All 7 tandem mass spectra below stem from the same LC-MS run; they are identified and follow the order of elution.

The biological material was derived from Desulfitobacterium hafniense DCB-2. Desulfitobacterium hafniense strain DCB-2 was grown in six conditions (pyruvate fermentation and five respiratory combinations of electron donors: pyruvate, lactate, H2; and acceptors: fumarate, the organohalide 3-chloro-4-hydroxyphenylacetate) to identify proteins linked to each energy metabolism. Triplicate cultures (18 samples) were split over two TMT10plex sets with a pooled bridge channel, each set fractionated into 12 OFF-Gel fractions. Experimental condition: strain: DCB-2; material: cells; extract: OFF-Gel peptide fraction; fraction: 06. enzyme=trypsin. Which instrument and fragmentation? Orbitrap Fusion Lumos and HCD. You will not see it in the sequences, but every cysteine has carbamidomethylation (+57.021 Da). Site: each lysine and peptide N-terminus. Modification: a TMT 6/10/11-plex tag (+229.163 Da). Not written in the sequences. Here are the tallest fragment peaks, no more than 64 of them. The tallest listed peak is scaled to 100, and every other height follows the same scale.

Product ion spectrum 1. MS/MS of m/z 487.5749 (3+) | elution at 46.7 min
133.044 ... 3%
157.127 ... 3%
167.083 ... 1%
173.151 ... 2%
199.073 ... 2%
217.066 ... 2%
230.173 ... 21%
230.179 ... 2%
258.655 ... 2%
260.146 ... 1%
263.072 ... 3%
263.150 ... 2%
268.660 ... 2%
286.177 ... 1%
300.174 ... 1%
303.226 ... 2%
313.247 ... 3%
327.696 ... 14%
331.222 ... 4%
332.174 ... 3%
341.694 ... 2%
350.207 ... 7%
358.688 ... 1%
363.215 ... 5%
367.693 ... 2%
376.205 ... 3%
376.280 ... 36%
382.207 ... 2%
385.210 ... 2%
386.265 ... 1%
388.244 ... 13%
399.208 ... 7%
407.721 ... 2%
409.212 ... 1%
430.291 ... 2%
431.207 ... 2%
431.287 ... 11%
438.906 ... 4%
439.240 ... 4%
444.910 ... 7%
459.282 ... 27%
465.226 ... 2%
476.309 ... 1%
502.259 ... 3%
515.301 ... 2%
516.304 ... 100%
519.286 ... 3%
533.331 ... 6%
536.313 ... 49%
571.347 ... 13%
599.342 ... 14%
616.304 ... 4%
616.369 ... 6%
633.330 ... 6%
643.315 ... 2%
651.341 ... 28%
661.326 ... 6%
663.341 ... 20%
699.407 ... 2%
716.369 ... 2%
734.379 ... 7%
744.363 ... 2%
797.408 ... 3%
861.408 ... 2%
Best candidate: TGAGM[Oxidation]M[Oxidation]DCK
Estimated probability: 99%
Annotation:
133.044 ... 3% "imm C(cam)"
157.127 ... 3% "n/a"
167.083 ... 1% "n/a"
173.151 ... 2% "n/a"
199.073 ... 2% "n/a"
217.066 ... 2% "n/a"
230.173 ... 21% "tag ion"
230.179 ... 2% "n/a"
258.655 ... 2% "n/a"
260.146 ... 1% "y2-NH3++"
263.072 ... 3% "int. M[Oxidation]D"
263.150 ... 2% "n/a"
268.660 ... 2% "y2++"
286.177 ... 1% "n/a"
300.174 ... 1% "n/a"
303.226 ... 2% "a1"
313.247 ... 3% "n/a"
327.696 ... 14% "n/a"
331.222 ... 4% "b1"
332.174 ... 3% "n/a"
341.694 ... 2% "n/a"
350.207 ... 7% "n/a"
358.688 ... 1% "n/a"
363.215 ... 5% "n/a"
367.693 ... 2% "n/a"
376.205 ... 3% "n/a"
376.280 ... 36% "y1"
382.207 ... 2% "n/a"
385.210 ... 2% "n/a"
386.265 ... 1% "n/a"
388.244 ... 13% "b2"
399.208 ... 7% "n/a"
407.721 ... 2% "n/a"
409.212 ... 1% "n/a"
430.291 ... 2% "n/a"
431.207 ... 2% "n/a"
431.287 ... 11% "a3"
438.906 ... 4% "n/a"
439.240 ... 4% "n/a"
444.910 ... 7% "n/a"
459.282 ... 27% "b3"
465.226 ... 2% "n/a"
476.309 ... 1% "n/a"
502.259 ... 3% "n/a"
515.301 ... 2% "n/a"
516.304 ... 100% "b4"
519.286 ... 3% "y2-NH3"
533.331 ... 6% "n/a"
536.313 ... 49% "y2"
571.347 ... 13% "n/a"
599.342 ... 14% "b5-CH4SO"
616.304 ... 4% "n/a"
616.369 ... 6% "n/a"
633.330 ... 6% "y3-H2O"
643.315 ... 2% "n/a"
651.341 ... 28% "y3"
661.326 ... 6% "n/a"
663.341 ... 20% "b5"
699.407 ... 2% "n/a"
716.369 ... 2% "n/a"
734.379 ... 7% "y4-CH4SO"
744.363 ... 2% "n/a"
797.408 ... 3% "n/a"
861.408 ... 2% "b7-CH4SO"

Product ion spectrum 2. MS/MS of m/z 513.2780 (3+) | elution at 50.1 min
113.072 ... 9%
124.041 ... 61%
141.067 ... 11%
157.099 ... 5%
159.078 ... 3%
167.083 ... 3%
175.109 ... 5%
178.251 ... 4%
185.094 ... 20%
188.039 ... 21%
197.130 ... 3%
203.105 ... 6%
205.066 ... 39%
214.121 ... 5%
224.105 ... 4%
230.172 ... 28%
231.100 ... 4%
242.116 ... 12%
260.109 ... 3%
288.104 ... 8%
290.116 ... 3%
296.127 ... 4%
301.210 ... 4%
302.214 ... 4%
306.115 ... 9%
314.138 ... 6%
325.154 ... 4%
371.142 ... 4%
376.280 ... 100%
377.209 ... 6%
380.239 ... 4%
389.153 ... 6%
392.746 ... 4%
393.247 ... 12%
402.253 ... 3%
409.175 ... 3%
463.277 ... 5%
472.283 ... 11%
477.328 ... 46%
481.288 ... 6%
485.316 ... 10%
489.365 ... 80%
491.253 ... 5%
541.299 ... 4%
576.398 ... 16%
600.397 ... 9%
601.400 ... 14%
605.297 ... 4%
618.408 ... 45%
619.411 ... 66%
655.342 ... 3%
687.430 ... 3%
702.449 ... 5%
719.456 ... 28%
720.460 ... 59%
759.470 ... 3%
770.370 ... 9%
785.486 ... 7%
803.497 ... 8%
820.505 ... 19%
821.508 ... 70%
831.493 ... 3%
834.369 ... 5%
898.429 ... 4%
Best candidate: M[Oxidation]NNNDQVTK
Estimated probability: 99%
Annotation:
113.072 ... 9% "n/a"
124.041 ... 61% "n/a"
141.067 ... 11% "n/a"
157.099 ... 5% "n/a"
159.078 ... 3% "n/a"
167.083 ... 3% "n/a"
175.109 ... 5% "n/a"
178.251 ... 4% "n/a"
185.094 ... 20% "n/a"
188.039 ... 21% "n/a"
197.130 ... 3% "n/a"
203.105 ... 6% "n/a"
205.066 ... 39% "n/a"
214.121 ... 5% "n/a"
224.105 ... 4% "n/a"
230.172 ... 28% "tag ion"
231.100 ... 4% "n/a"
242.116 ... 12% "n/a"
260.109 ... 3% "n/a"
288.104 ... 8% "n/a"
290.116 ... 3% "n/a"
296.127 ... 4% "n/a"
301.210 ... 4% "n/a"
302.214 ... 4% "n/a"
306.115 ... 9% "n/a"
314.138 ... 6% "n/a"
325.154 ... 4% "n/a"
371.142 ... 4% "n/a"
376.280 ... 100% "y1"
377.209 ... 6% "b1"
380.239 ... 4% "n/a"
389.153 ... 6% "n/a"
392.746 ... 4% "n/a"
393.247 ... 12% "n/a"
402.253 ... 3% "n/a"
409.175 ... 3% "n/a"
463.277 ... 5% "n/a"
472.283 ... 11% "n/a"
477.328 ... 46% "y2"
481.288 ... 6% "n/a"
485.316 ... 10% "n/a"
489.365 ... 80% "n/a"
491.253 ... 5% "b2"
541.299 ... 4% "b3-CH4SO"
576.398 ... 16% "y3"
600.397 ... 9% "n/a"
601.400 ... 14% "n/a"
605.297 ... 4% "b3"
618.408 ... 45% "n/a"
619.411 ... 66% "n/a"
655.342 ... 3% "b4-CH4SO"
687.430 ... 3% "y4-NH3"
702.449 ... 5% "n/a"
719.456 ... 28% "n/a"
720.460 ... 59% "n/a"
759.470 ... 3% "n/a"
770.370 ... 9% "b5-CH4SO"
785.486 ... 7% "n/a"
803.497 ... 8% "n/a"
820.505 ... 19% "n/a"
821.508 ... 70% "n/a"
831.493 ... 3% "n/a"
834.369 ... 5% "b5"
898.429 ... 4% "b6-CH4SO"

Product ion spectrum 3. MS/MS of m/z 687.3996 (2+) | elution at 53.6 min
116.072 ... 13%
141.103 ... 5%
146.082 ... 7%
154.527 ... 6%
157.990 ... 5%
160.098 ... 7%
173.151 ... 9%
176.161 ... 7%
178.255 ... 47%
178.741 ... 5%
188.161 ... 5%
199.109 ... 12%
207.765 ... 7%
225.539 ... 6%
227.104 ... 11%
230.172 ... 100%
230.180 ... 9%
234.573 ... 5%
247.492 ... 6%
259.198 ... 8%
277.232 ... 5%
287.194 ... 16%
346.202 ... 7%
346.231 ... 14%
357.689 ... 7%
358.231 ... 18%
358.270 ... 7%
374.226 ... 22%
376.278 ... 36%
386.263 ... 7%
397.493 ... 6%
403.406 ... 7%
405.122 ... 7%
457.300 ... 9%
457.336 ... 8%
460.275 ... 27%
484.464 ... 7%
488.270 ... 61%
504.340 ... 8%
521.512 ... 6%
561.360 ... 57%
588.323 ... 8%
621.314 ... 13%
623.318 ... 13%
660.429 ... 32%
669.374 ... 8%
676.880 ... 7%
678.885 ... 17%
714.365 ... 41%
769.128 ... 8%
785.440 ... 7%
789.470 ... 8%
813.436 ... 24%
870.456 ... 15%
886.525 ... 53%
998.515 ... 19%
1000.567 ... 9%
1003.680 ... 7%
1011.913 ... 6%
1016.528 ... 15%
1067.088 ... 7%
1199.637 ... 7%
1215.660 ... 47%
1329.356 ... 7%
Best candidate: GSNPEVGQK
Estimated probability: 99%
Annotation:
116.072 ... 13% "n/a"
141.103 ... 5% "n/a"
146.082 ... 7% "n/a"
154.527 ... 6% "n/a"
157.990 ... 5% "n/a"
160.098 ... 7% "n/a"
173.151 ... 9% "n/a"
176.161 ... 7% "n/a"
178.255 ... 47% "n/a"
178.741 ... 5% "n/a"
188.161 ... 5% "n/a"
199.109 ... 12% "int. PE-CO"
207.765 ... 7% "n/a"
225.539 ... 6% "n/a"
227.104 ... 11% "int. PE"
230.172 ... 100% "tag ion"
230.180 ... 9% "n/a"
234.573 ... 5% "n/a"
247.492 ... 6% "n/a"
259.198 ... 8% "a1"
277.232 ... 5% "n/a"
287.194 ... 16% "b1"
346.202 ... 7% "n/a"
346.231 ... 14% "a2"
357.689 ... 7% "n/a"
358.231 ... 18% "n/a"
358.270 ... 7% "y1-H2O"
374.226 ... 22% "b2"
376.278 ... 36% "y1"
386.263 ... 7% "n/a"
397.493 ... 6% "n/a"
403.406 ... 7% "n/a"
405.122 ... 7% "n/a"
457.300 ... 9% "n/a"
457.336 ... 8% "n/a"
460.275 ... 27% "a3"
484.464 ... 7% "n/a"
488.270 ... 61% "b3"
504.340 ... 8% "y2"
521.512 ... 6% "n/a"
561.360 ... 57% "y3"
588.323 ... 8% "n/a"
621.314 ... 13% "n/a"
623.318 ... 13% "n/a"
660.429 ... 32% "y4"
669.374 ... 8% "n/a"
676.880 ... 7% "n/a"
678.885 ... 17% "precursor-NH3++"
714.365 ... 41% "b5"
769.128 ... 8% "n/a"
785.440 ... 7% "a6"
789.470 ... 8% "y5"
813.436 ... 24% "b6"
870.456 ... 15% "b7"
886.525 ... 53% "y6"
998.515 ... 19% "b8"
1000.567 ... 9% "y7"
1003.680 ... 7% "n/a"
1011.913 ... 6% "n/a"
1016.528 ... 15% "n/a"
1067.088 ... 7% "n/a"
1199.637 ... 7% "n/a"
1215.660 ... 47% "n/a"
1329.356 ... 7% "n/a"

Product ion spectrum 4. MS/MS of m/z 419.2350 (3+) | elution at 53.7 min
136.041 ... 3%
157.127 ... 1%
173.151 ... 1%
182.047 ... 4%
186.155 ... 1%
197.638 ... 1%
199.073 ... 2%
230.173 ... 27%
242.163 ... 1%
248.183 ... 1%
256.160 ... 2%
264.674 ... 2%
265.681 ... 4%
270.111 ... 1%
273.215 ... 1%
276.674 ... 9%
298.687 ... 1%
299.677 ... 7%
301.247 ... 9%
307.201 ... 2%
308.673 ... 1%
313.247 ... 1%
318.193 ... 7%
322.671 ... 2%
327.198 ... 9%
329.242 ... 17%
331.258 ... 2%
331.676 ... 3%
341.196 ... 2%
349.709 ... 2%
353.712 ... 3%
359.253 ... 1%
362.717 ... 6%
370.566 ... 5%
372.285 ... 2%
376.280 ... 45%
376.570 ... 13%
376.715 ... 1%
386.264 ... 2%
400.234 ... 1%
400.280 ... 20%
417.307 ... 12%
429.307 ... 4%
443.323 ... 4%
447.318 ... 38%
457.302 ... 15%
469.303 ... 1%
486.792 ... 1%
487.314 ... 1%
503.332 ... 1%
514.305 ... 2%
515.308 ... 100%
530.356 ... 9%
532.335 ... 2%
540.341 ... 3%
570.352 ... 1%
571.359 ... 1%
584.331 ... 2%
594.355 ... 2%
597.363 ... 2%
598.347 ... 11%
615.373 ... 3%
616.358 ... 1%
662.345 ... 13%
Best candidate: VADM[Oxidation]M[Oxidation]AK
Estimated probability: 99%
Annotation:
136.041 ... 3% "n/a"
157.127 ... 1% "n/a"
173.151 ... 1% "n/a"
182.047 ... 4% "n/a"
186.155 ... 1% "n/a"
197.638 ... 1% "n/a"
199.073 ... 2% "n/a"
230.173 ... 27% "tag ion"
242.163 ... 1% "n/a"
248.183 ... 1% "n/a"
256.160 ... 2% "n/a"
264.674 ... 2% "n/a"
265.681 ... 4% "n/a"
270.111 ... 1% "n/a"
273.215 ... 1% "n/a"
276.674 ... 9% "n/a"
298.687 ... 1% "n/a"
299.677 ... 7% "n/a"
301.247 ... 9% "a1"
307.201 ... 2% "n/a"
308.673 ... 1% "n/a"
313.247 ... 1% "n/a"
318.193 ... 7% "n/a"
322.671 ... 2% "n/a"
327.198 ... 9% "n/a"
329.242 ... 17% "b1"
331.258 ... 2% "n/a"
331.676 ... 3% "n/a"
341.196 ... 2% "n/a"
349.709 ... 2% "n/a"
353.712 ... 3% "n/a"
359.253 ... 1% "y1-NH3"
362.717 ... 6% "n/a"
370.566 ... 5% "n/a"
372.285 ... 2% "a2"
376.280 ... 45% "y1"
376.570 ... 13% "n/a"
376.715 ... 1% "n/a"
386.264 ... 2% "n/a"
400.234 ... 1% "n/a"
400.280 ... 20% "b2"
417.307 ... 12% "n/a"
429.307 ... 4% "y2-H2O"
443.323 ... 4% "n/a"
447.318 ... 38% "y2"
457.302 ... 15% "n/a"
469.303 ... 1% "n/a"
486.792 ... 1% "n/a"
487.314 ... 1% "a3"
503.332 ... 1% "n/a"
514.305 ... 2% "n/a"
515.308 ... 100% "b3"
530.356 ... 9% "y3-CH4SO"
532.335 ... 2% "n/a"
540.341 ... 3% "n/a"
570.352 ... 1% "n/a"
571.359 ... 1% "n/a"
584.331 ... 2% "n/a"
594.355 ... 2% "y3"
597.363 ... 2% "n/a"
598.347 ... 11% "b4-CH4SO"
615.373 ... 3% "n/a"
616.358 ... 1% "n/a"
662.345 ... 13% "b4"

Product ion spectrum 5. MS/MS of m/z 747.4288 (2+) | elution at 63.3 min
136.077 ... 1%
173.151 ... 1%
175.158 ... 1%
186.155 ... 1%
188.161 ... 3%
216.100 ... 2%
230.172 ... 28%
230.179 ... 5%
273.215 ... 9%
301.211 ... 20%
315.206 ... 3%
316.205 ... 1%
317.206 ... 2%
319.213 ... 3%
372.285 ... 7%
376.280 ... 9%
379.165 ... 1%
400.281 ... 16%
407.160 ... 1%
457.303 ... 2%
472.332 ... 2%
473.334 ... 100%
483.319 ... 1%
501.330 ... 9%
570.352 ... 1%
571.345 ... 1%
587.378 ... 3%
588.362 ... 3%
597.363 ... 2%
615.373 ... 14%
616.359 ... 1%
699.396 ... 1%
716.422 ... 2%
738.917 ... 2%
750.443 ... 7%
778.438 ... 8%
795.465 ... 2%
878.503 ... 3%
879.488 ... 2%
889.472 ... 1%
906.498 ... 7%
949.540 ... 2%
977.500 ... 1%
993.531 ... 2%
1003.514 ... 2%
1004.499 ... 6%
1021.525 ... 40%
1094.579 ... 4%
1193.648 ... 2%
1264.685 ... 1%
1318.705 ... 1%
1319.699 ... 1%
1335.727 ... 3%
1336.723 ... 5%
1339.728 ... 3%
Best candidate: AVTNYQDPK
Estimated probability: 99%
Annotation:
136.077 ... 1% "imm Y"
173.151 ... 1% "n/a"
175.158 ... 1% "n/a"
186.155 ... 1% "n/a"
188.161 ... 3% "n/a"
216.100 ... 2% "int. TN"
230.172 ... 28% "tag ion"
230.179 ... 5% "n/a"
273.215 ... 9% "a1"
301.211 ... 20% "b1"
315.206 ... 3% "n/a"
316.205 ... 1% "n/a"
317.206 ... 2% "n/a"
319.213 ... 3% "n/a"
372.285 ... 7% "a2"
376.280 ... 9% "y1"
379.165 ... 1% "int. TNY"
400.281 ... 16% "b2"
407.160 ... 1% "int. YQD"
457.303 ... 2% "n/a"
472.332 ... 2% "n/a"
473.334 ... 100% "y2"
483.319 ... 1% "b3-H2O"
501.330 ... 9% "b3"
570.352 ... 1% "y3-H2O"
571.345 ... 1% "n/a"
587.378 ... 3% "a4"
588.362 ... 3% "y3"
597.363 ... 2% "b4-H2O"
615.373 ... 14% "b4"
616.359 ... 1% "n/a"
699.396 ... 1% "y4-NH3"
716.422 ... 2% "y4"
738.917 ... 2% "precursor-NH3++"
750.443 ... 7% "a5"
778.438 ... 8% "b5"
795.465 ... 2% "n/a"
878.503 ... 3% "a6"
879.488 ... 2% "y5"
889.472 ... 1% "b6-NH3"
906.498 ... 7% "b6"
949.540 ... 2% "n/a"
977.500 ... 1% "n/a"
993.531 ... 2% "y6"
1003.514 ... 2% "b7-H2O"
1004.499 ... 6% "b7-NH3"
1021.525 ... 40% "b7"
1094.579 ... 4% "y7"
1193.648 ... 2% "y8"
1264.685 ... 1% "n/a"
1318.705 ... 1% "n/a"
1319.699 ... 1% "n/a"
1335.727 ... 3% "n/a"
1336.723 ... 5% "n/a"
1339.728 ... 3% "n/a"

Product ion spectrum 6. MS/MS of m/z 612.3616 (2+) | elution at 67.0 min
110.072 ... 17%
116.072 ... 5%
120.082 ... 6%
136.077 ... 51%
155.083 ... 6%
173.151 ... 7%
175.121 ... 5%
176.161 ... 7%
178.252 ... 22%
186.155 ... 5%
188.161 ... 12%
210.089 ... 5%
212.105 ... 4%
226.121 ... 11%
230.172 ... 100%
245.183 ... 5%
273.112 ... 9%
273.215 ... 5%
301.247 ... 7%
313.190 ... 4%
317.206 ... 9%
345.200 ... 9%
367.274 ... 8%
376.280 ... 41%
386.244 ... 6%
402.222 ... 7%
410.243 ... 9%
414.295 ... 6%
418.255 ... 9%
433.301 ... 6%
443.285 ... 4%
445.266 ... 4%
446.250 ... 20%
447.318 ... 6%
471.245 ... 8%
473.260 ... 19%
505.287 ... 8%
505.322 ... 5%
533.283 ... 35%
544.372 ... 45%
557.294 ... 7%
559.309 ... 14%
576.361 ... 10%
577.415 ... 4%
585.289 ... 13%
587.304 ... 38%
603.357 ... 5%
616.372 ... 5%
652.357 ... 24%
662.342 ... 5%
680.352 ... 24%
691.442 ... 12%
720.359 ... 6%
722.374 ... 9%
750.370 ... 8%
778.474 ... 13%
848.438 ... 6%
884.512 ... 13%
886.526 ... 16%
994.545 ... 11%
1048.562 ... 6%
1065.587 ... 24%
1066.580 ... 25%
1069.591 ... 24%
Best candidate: SESFPAK
Estimated probability: 99%
Annotation:
110.072 ... 17% "n/a"
116.072 ... 5% "n/a"
120.082 ... 6% "imm F"
136.077 ... 51% "n/a"
155.083 ... 6% "n/a"
173.151 ... 7% "n/a"
175.121 ... 5% "n/a"
176.161 ... 7% "n/a"
178.252 ... 22% "n/a"
186.155 ... 5% "n/a"
188.161 ... 12% "n/a"
210.089 ... 5% "n/a"
212.105 ... 4% "n/a"
226.121 ... 11% "n/a"
230.172 ... 100% "tag ion"
245.183 ... 5% "n/a"
273.112 ... 9% "n/a"
273.215 ... 5% "n/a"
301.247 ... 7% "n/a"
313.190 ... 4% "n/a"
317.206 ... 9% "b1"
345.200 ... 9% "n/a"
367.274 ... 8% "n/a"
376.280 ... 41% "y1"
386.244 ... 6% "n/a"
402.222 ... 7% "n/a"
410.243 ... 9% "n/a"
414.295 ... 6% "n/a"
418.255 ... 9% "a2"
433.301 ... 6% "n/a"
443.285 ... 4% "n/a"
445.266 ... 4% "n/a"
446.250 ... 20% "b2"
447.318 ... 6% "y2"
471.245 ... 8% "n/a"
473.260 ... 19% "n/a"
505.287 ... 8% "a3"
505.322 ... 5% "n/a"
533.283 ... 35% "b3"
544.372 ... 45% "y3"
557.294 ... 7% "n/a"
559.309 ... 14% "n/a"
576.361 ... 10% "n/a"
577.415 ... 4% "n/a"
585.289 ... 13% "n/a"
587.304 ... 38% "n/a"
603.357 ... 5% "precursor-H2O++"
616.372 ... 5% "n/a"
652.357 ... 24% "a4"
662.342 ... 5% "b4-H2O"
680.352 ... 24% "b4"
691.442 ... 12% "y4"
720.359 ... 6% "n/a"
722.374 ... 9% "n/a"
750.370 ... 8% "n/a"
778.474 ... 13% "y5"
848.438 ... 6% "b6"
884.512 ... 13% "n/a"
886.526 ... 16% "n/a"
994.545 ... 11% "n/a"
1048.562 ... 6% "n/a"
1065.587 ... 24% "n/a"
1066.580 ... 25% "n/a"
1069.591 ... 24% "n/a"

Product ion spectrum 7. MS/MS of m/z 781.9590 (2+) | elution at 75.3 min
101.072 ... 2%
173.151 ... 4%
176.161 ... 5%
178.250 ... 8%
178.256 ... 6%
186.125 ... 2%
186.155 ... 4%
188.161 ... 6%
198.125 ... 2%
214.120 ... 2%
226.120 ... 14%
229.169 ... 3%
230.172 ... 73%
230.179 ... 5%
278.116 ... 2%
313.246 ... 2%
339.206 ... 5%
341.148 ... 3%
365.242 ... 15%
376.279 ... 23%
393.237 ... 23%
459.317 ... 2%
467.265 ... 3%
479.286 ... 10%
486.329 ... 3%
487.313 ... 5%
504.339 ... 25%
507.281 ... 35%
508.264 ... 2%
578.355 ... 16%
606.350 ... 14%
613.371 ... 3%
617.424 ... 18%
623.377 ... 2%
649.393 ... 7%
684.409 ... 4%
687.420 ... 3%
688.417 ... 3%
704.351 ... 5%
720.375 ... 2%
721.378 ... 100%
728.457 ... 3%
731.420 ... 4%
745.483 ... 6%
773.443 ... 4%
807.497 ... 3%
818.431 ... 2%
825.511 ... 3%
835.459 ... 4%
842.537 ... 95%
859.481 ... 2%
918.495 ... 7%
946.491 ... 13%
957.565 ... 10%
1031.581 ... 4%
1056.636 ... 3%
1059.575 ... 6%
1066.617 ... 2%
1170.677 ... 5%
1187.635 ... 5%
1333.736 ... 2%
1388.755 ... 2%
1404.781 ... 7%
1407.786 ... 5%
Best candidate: YNVDPQIQK
Estimated probability: 99%
Annotation:
101.072 ... 2% "imm Q"
173.151 ... 4% "n/a"
176.161 ... 5% "n/a"
178.250 ... 8% "n/a"
178.256 ... 6% "n/a"
186.125 ... 2% "int. NV-CO"
186.155 ... 4% "n/a"
188.161 ... 6% "n/a"
198.125 ... 2% "int. PQ-CO"
214.120 ... 2% "int. NV"
226.120 ... 14% "int. PQ"
229.169 ... 3% "n/a"
230.172 ... 73% "tag ion"
230.179 ... 5% "n/a"
278.116 ... 2% "n/a"
313.246 ... 2% "n/a"
339.206 ... 5% "int. PQI"
341.148 ... 3% "int. DPQ"
365.242 ... 15% "a1"
376.279 ... 23% "y1"
393.237 ... 23% "b1"
459.317 ... 2% "n/a"
467.265 ... 3% "int. PQIQ"
479.286 ... 10% "y6++"
486.329 ... 3% "y2-H2O"
487.313 ... 5% "y2-NH3"
504.339 ... 25% "y2"
507.281 ... 35% "b2"
508.264 ... 2% "n/a"
578.355 ... 16% "a3"
606.350 ... 14% "b3"
613.371 ... 3% "n/a"
617.424 ... 18% "y3"
623.377 ... 2% "n/a"
649.393 ... 7% "n/a"
684.409 ... 4% "n/a"
687.420 ... 3% "n/a"
688.417 ... 3% "n/a"
704.351 ... 5% "b4-NH3"
720.375 ... 2% "n/a"
721.378 ... 100% "b4"
728.457 ... 3% "y4-NH3"
731.420 ... 4% "n/a"
745.483 ... 6% "y4"
773.443 ... 4% "precursor-NH3++"
807.497 ... 3% "n/a"
818.431 ... 2% "b5"
825.511 ... 3% "y5-NH3"
835.459 ... 4% "n/a"
842.537 ... 95% "y5"
859.481 ... 2% "n/a"
918.495 ... 7% "a6"
946.491 ... 13% "b6"
957.565 ... 10% "y6"
1031.581 ... 4% "a7"
1056.636 ... 3% "y7"
1059.575 ... 6% "b7"
1066.617 ... 2% "n/a"
1170.677 ... 5% "y8"
1187.635 ... 5% "b8"
1333.736 ... 2% "n/a"
1388.755 ... 2% "n/a"
1404.781 ... 7% "n/a"
1407.786 ... 5% "n/a"